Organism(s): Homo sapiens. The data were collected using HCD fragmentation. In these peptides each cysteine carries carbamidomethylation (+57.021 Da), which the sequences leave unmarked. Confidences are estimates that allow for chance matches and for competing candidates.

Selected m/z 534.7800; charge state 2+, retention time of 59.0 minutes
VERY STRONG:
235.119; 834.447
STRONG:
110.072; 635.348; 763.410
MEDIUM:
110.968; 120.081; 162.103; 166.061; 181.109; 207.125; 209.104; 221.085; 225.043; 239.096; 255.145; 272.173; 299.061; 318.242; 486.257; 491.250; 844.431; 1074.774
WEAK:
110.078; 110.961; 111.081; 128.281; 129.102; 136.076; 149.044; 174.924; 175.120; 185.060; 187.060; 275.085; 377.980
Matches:
  PHAQTYVPR, 0.90
Modifications: none | Formula: C48H73N15O13 | Calculated monoisotopic mass: 1067.5512 Da | Explained intensity: 68% | Bonds covered: 6 of 8 | Protein: U6 snRNA phosphodiesterase 1 (USB1, Q9BQ65) | Location: 104-112 | Taxon: Homo sapiens | Neutral mass: 1067.545 Da
Matched peaks:
- y1, 175.120
- y2, 272.173
- y5, 635.348
- y6, 763.410
- y7, 834.447
- y8++, 486.257
- b2, 235.119
- y2-NH3, 255.145
- a2, 207.125
- int. HA-CO, 181.109
- int. HA, 209.104
- Imm-H, 110.072
- Imm-Y, 136.076